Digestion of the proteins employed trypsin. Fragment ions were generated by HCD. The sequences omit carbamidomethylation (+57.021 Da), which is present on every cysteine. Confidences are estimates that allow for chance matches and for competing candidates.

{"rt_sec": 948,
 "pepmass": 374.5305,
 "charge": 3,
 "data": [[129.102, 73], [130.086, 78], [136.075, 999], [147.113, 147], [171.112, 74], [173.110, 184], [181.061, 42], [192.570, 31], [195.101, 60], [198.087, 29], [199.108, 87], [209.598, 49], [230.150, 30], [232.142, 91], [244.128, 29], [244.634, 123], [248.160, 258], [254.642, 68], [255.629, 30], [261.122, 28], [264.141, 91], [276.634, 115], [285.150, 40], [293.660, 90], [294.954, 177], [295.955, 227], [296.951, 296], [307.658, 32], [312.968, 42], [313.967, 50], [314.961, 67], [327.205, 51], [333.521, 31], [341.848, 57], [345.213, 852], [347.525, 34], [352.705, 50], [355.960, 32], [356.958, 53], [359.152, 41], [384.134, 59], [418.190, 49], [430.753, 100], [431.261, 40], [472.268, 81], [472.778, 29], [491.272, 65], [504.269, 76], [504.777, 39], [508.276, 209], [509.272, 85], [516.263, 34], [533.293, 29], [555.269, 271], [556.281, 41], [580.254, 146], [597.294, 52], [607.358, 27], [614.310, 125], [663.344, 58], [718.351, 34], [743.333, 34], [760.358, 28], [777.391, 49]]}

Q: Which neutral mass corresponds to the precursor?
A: Take the m/z, subtract 1.00728, multiply what remains by 3, and you get 1120.570 Da.

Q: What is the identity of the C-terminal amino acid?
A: Residue: lysine (K).

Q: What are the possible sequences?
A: NM(+15.99)RPVYPTK
Match confidence: 0.99

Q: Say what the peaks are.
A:
129.102 y1-H2O
130.086 y1-NH3
136.075 imm. Y
147.113 y1
171.112 internal-PT-CO
173.110 y3^2
198.087 b2-CH4SO
199.108 internal-PT
209.598 b3^2
230.150 y2-H2O
248.160 y2
254.642 y4^2
261.122 internal-YP
307.658 b5^2
327.205 y3-H2O
345.213 y3
352.705 y6^2
418.190 b3
430.753 y7^2
472.268 y8-CH4SO^2
504.269 y8^2
508.276 y4
614.310 b5